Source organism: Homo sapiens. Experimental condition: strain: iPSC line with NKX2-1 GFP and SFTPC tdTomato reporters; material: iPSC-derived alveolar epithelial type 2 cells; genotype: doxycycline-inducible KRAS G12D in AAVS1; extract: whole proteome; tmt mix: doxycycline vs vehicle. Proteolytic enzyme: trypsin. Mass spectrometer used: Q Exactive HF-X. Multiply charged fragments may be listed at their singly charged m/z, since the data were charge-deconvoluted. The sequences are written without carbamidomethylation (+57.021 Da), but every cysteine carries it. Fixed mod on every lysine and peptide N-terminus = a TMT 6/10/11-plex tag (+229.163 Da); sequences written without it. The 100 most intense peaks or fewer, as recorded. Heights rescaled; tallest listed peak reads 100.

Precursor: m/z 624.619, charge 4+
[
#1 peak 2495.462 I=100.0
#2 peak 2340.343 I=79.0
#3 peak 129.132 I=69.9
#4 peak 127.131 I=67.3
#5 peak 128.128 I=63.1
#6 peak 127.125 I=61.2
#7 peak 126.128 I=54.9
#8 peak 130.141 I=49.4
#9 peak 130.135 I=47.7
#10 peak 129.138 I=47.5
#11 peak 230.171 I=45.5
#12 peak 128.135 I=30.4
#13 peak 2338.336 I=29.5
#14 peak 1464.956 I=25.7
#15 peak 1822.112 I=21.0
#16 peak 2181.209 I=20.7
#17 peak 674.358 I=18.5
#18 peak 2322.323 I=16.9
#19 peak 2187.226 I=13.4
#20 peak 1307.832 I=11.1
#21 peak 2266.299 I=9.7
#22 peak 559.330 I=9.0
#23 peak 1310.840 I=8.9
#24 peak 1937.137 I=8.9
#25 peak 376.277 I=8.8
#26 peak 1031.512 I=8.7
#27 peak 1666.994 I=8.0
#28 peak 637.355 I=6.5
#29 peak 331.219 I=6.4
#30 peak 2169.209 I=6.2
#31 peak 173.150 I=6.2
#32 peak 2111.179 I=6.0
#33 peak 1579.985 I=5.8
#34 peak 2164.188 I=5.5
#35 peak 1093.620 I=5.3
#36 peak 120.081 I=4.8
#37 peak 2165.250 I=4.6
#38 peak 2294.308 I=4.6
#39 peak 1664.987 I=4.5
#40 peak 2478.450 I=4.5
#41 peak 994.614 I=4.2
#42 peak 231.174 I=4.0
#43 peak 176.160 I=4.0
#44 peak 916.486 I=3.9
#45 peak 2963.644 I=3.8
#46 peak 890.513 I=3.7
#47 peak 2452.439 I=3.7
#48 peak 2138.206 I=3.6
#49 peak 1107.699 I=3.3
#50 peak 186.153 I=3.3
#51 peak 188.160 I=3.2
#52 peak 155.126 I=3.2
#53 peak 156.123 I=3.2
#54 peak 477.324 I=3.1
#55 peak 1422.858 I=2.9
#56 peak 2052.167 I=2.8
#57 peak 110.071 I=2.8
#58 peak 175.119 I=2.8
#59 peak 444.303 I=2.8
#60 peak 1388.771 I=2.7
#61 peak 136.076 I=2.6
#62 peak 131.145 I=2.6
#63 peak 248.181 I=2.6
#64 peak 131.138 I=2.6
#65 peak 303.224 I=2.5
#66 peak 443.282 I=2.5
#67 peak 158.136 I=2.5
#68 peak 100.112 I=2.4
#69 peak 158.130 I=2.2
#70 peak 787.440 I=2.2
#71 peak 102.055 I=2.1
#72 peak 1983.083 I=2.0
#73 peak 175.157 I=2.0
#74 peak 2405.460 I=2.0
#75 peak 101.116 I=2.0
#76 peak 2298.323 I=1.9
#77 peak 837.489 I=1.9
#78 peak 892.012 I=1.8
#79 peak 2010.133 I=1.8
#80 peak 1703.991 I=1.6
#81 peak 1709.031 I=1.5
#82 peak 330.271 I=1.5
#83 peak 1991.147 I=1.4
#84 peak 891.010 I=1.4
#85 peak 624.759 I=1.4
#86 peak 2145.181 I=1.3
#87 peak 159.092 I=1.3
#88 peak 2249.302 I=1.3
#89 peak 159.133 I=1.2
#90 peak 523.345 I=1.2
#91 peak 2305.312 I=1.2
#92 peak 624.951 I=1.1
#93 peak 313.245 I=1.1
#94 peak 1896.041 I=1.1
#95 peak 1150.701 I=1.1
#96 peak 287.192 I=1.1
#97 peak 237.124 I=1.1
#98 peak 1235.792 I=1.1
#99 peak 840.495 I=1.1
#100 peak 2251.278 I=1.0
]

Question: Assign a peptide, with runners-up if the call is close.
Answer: TIDDLEDKLKCTK - very high

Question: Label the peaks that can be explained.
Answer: y_1 (376.277), y_2 (477.324), y_3 (637.355), y_4 (994.614), y_5 (1107.699), y_6 (1464.956), y_7 (1579.985), y_8 (1709.031), y_9 (1822.112), y_10 (1937.137), y_11 (2052.167), y_12 (2165.250), b_1 (331.219), b_2 (444.303), b_3 (559.330), b_4 (674.358), b_5 (787.440), b_6 (916.486), b_7 (1031.512), b_8 (1388.771), a_1 (303.224), prec (2495.462), imm(E) (102.055), whole tag (230.171), reporter ion (126.128), reporter ion (127.125), reporter ion (127.131), reporter ion (128.128), reporter ion (128.135), reporter ion (129.132), reporter ion (129.138), reporter ion (130.135), reporter ion (130.141), reporter ion (131.138), reporter ion (131.145), whole tag 13C (231.174)